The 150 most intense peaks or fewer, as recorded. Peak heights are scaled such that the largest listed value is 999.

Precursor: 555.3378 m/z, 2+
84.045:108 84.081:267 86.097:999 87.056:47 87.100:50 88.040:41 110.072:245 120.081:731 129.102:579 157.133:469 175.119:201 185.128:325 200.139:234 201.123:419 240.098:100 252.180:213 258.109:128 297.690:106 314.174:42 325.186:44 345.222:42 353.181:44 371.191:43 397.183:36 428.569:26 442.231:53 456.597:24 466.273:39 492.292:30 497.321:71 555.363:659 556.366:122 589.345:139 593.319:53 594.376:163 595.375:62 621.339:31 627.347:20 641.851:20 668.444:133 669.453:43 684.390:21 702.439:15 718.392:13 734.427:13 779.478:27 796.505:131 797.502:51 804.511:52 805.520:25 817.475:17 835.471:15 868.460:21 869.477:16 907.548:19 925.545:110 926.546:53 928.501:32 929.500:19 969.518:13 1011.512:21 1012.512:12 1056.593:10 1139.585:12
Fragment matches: 86.097: immonium L/I, 157.133: a2, 185.128: b2, 175.119: y1, 668.444: y6, 796.505: y7, 925.545: y8, 84.045: immonium E-18, 442.231: b4, 926.546: y8 M+1, 797.502: y7 M+1, 87.100: immonium L/I M+1, 353.181: int(LEQ-18), 371.191: int(LEQ), 314.174: b3, 345.222: y3, 779.478: y7-17, 907.548: y8-18
Candidate sequences:
1. ALEQLPLAVR: 0.99
Modified residues: none; Molecular formula: C50H88N14O14; Theoretical neutral mass: 1108.6604 Da; Precursor error: +0.5 ppm; Share of listed intensity explained: 37%; Species: Mus musculus; Observed mass: 1108.661 Da

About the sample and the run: The sample analysed here came from Mus musculus. The sample: material: nuclear extract; extract: GFP-trap immunoprecipitate. Protein digestion was performed with trypsin. Instrument: Q Exactive HF-X (fragmentation by HCD).